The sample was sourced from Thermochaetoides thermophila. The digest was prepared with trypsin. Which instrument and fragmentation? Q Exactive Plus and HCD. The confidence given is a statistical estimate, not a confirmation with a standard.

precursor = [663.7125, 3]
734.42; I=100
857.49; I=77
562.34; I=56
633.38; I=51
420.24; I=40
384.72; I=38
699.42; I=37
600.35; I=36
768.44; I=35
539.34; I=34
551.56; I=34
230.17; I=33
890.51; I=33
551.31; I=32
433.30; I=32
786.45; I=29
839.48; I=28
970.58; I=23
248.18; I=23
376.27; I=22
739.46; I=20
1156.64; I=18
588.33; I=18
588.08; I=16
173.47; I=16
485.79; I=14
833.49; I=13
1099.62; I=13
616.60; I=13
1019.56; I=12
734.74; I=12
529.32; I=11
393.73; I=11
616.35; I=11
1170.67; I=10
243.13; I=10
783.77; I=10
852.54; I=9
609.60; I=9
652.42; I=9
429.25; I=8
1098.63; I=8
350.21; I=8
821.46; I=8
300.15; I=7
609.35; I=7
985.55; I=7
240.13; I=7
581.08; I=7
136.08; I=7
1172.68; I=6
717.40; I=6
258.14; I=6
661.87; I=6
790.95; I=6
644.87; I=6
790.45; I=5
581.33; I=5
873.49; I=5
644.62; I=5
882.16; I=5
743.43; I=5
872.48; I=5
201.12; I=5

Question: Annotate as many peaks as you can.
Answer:
201.12 internal-VT
230.17 tag ion
240.13 internal-AVS-H2O
243.13 internal-LE
258.14 internal-AVS
300.15 internal-EAV
376.27 y1
529.32 b3
562.34 y2
600.35 b4
616.35 y3-NH3
633.38 y3
699.42 b5
717.40 y4-NH3
734.42 y4
768.44 b6-H2O
786.45 b6
833.49 y5
839.48 b7-H2O
857.49 b7
873.49 y6-NH3
890.51 y6
970.58 b8
1019.56 y7
1099.62 b9
1156.64 b10

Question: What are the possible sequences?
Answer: (+229.16)-VAEAVSALEGVTAE(+57.02)K(+229.16)
Assignment confidence: probable, 90%

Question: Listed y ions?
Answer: y1, y2, y3, y4, y5, y6 and y7.